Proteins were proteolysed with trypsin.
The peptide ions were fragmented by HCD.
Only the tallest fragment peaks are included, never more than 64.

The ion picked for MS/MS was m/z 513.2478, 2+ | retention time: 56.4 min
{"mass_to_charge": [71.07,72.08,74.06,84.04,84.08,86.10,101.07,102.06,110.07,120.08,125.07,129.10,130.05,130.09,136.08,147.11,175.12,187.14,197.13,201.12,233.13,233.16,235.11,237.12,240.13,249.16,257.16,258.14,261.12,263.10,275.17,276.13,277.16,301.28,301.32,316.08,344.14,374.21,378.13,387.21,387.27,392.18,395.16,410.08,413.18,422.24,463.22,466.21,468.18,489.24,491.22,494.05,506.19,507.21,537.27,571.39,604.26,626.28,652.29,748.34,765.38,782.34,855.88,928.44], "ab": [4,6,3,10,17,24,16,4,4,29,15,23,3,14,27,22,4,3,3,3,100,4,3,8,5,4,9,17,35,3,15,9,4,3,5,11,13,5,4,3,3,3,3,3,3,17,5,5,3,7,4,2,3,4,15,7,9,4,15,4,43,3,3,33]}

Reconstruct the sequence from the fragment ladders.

The neutral mass of the precursor (m/z 513.2478, 2+) is 1024.481 Da.

y ladder, read from the C-terminal end, beginning with water plus a proton (19.018):
y1 147.11: +128.09 = K
y2 275.17: +128.06 = Q
y3 422.24: +147.07 = F
y4 537.27: +115.03 = D
y5 652.29: +115.02 = D
y6 765.38: +113.09 = L/I
y7 928.44: +163.06 = Y
What remains between the final y ion and the whole peptide (MH+)? 97.05 = P

Start at 1.007 (a proton) and follow the b series from the N-terminus:
b2 261.12: +260.11 = a gap that may be L/I + M(+15.99), or P + Y (this step gives no order)
b3 374.21: +113.09 = L/I
b4 489.24: +115.03 = D
b5 604.26: +115.02 = D
Remainder from the last b ion to MH+ minus water: 403.22 = an open gap

The peptide assignment is PYLDDFQK, for which the calculated mass is 1024.487 Da. The masses do not tell L from I, so that choice is not read from the ladders.

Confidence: 99%
Assigned peaks:
84.04,Q-NH3 immonium
84.08,K-NH3 immonium
86.10,L/I immonium
101.07,Q immonium
120.08,F immonium
129.10,y1-H2O
130.09,y1-NH3
136.08,Y immonium
147.11,y1
233.13,a2
235.11,internal DF-CO
249.16,internal YL-CO
257.16,y2-H2O
258.14,y2-NH3
261.12,b2
263.10,internal DF
275.17,y2
276.13,internal FQ
277.16,internal YL
344.14,internal LDD
374.21,b3
378.13,internal DDF
392.18,internal YLD
422.24,y3
489.24,b4
491.22,internal LDDF
506.19,internal DDFQ
507.21,internal YLDD
537.27,y4
604.26,b5
652.29,y5
765.38,y6
928.44,y7